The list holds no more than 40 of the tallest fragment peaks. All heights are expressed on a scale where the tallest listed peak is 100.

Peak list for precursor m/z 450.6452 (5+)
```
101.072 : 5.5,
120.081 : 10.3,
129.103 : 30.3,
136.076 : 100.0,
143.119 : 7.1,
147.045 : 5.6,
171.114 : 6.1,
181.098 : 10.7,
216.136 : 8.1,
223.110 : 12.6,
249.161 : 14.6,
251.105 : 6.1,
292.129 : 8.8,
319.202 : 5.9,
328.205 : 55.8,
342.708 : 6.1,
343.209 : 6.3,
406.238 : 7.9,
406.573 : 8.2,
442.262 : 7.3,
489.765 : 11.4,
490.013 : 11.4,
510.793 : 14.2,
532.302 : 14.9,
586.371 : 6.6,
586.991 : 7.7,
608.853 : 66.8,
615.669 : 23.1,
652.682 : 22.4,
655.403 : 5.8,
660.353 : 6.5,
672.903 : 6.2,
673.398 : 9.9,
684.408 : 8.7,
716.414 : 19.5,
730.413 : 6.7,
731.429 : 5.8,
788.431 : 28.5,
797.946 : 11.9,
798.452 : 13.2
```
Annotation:
y5	655.403
y5^2	328.205
y7^2	442.262
y8^2	510.793
y10^2	608.853
y10^3	406.238
y11^2	672.903
y12^2	716.414
y13^2	797.946
y13^3	532.302
y15^3	615.669
a2	249.161
int SK	216.136
int SY-CO	223.110
int SY	251.105
int YQ	292.129
Imm-Q	101.072
Imm-Y	136.076
y10^3 iso1	406.573
y13^2 iso1	798.452
Proposed peptides:
- IYQSYYSKPVHLDQRVPR (0.90)
PTMs: none | Molecular formula: C103H157N29O28 | Calculated monoisotopic mass: 2248.1753 Da | Bond coverage: 8 of 17 | Observed mass: 2248.190 Da

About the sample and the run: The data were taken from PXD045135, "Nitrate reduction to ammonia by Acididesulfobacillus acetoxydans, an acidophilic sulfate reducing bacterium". This one is from Acididesulfobacillus acetoxydans. Conditions of this sample: strain: DSM 29876; material: cells; medium: anoxic basal medium with glycerol and yeast extract; time: mid-exponential phase; treatment: sulfate as electron acceptor (20 mM sulfate). The digesting enzyme was trypsin. Fragment spectra were generated by HCD and measured on Orbitrap Exploris 480.